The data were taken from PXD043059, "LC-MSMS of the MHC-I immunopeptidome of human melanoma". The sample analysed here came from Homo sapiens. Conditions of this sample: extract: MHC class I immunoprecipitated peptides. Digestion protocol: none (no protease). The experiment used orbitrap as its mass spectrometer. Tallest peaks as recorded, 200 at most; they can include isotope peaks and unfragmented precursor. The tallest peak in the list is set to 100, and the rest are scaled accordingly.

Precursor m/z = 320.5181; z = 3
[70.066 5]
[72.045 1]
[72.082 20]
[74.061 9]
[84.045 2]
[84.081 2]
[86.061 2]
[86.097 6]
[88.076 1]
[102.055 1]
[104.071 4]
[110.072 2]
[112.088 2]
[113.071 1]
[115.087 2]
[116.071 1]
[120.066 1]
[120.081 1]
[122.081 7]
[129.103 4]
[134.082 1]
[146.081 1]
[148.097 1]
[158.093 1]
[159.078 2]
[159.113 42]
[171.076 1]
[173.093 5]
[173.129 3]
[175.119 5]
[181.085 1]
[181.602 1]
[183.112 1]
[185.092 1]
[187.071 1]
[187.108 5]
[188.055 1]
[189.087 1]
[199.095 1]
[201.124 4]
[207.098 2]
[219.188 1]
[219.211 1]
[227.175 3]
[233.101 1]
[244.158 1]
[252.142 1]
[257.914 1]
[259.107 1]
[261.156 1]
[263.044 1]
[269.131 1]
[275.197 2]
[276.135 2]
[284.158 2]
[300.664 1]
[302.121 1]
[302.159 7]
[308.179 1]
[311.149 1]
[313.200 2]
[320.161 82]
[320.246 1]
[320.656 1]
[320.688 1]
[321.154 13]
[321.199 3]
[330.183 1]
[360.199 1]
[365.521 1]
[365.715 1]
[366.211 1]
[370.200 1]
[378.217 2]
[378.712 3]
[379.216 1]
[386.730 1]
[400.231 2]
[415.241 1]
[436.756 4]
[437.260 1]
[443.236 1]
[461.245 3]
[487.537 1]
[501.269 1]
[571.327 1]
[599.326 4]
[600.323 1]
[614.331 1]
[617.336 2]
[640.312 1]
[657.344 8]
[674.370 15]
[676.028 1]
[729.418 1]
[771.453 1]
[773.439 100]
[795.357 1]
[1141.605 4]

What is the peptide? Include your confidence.
  SVVGRTGQR (near certain)

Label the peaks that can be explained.
175.119 [y1] | 360.199 [y3] | 461.245 [y4] | 674.370 [y6] | 773.439 [y7] | 436.756 [y8++] | 187.108 [b2] | 158.093 [y1-NH3] | 443.236 [y4-H2O] | 300.664 [y5-NH3++] | 657.344 [y6-NH3] | 378.217 [y7-H2O++] | 378.712 [y7-NH3++] | 159.113 [a2] | 159.078 [internal TG] | 313.200 [internal VGR] | 72.082 [V immonium] | 74.061 [T immonium] | 84.045 [Q-NH3 immonium] | 112.088 [R-NH3 immonium] | 379.216 [y7-NH3++ M+1] | 437.260 [y8++ M+1]

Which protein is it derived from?
Rotatin (RTTN, Q86VV8), residues 314 to 322.

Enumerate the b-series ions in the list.
b2.

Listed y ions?
y1, y3, y4, y6, y7 and y8.

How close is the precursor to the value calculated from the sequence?
The error is +1.7 ppm relative to the theoretical m/z of 320.5176.